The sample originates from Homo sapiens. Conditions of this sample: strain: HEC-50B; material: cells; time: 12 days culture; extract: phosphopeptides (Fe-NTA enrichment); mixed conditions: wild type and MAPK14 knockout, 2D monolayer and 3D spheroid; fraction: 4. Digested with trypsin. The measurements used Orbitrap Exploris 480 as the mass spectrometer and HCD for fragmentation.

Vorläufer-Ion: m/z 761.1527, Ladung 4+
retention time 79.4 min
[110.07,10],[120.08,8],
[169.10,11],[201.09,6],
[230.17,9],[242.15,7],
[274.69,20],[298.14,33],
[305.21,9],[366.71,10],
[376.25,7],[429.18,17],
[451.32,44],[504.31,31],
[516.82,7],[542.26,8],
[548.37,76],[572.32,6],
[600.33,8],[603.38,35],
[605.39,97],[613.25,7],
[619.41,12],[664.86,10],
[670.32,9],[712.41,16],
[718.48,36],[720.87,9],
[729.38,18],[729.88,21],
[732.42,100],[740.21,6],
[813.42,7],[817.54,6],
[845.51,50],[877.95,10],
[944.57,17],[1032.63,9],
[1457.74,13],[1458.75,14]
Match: [TMTpro]-AQVEIVT[Phospho]DGEEPAEMIQVLGPK[TMTpro], 99%
Modifications: a TMTpro tag on the N-terminus, phosphorylation on T7 and a TMTpro tag on K22
Calculated mass: 3040.5689 Da
Source protein: Macrophage-capping protein (CAPG, P40121)
Position in protein: 206-227
Observed mass: 3040.582 Da
Fragment annotation:
b4	732.42
y3	605.39
y2	548.37
b5	845.51
y1	451.32
y4	718.48
b3	603.38
int EPA	298.14
b2	504.31
y2 2+	274.69
b6	944.57
int PAEM	429.18
b11-H3PO4 M+1	1458.75
b11-H3PO4	1457.74
int PA	169.10
int PAEMIQ	670.32
whole tag	305.21
int PAEMI	542.26
int IQ	242.15
b1	376.25
int AE	201.09
y5	817.54